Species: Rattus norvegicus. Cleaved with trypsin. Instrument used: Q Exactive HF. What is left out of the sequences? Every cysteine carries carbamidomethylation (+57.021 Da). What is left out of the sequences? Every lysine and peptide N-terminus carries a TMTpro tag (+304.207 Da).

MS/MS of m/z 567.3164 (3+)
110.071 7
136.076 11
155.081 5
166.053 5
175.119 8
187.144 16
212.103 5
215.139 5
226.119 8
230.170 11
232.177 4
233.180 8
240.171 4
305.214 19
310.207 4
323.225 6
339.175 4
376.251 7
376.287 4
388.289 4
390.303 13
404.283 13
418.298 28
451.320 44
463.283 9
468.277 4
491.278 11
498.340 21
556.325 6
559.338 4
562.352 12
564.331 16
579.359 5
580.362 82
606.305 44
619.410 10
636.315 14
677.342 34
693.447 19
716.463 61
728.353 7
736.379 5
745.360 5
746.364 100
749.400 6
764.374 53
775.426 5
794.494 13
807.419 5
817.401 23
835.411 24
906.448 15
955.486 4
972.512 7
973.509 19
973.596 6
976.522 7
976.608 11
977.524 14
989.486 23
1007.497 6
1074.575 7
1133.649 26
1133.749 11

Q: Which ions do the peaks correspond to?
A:
mz,ion
451.320,y1
580.362,y2
693.447,y3
794.494,y4
376.251,b1
491.278,b2
606.305,b3
677.342,b4
764.374,b5
835.411,b6
906.448,b7
1007.497,b8
562.352,y2-H2O
746.364,b5-H2O
817.401,b6-H2O
989.486,b8-H2O
463.283,a2
736.379,a5
807.419,a6
187.144,int(TI-CO)
215.139,int(TI)
305.214,cleaved tag

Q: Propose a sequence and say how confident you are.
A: ADDASAATIEK (confident, 99%)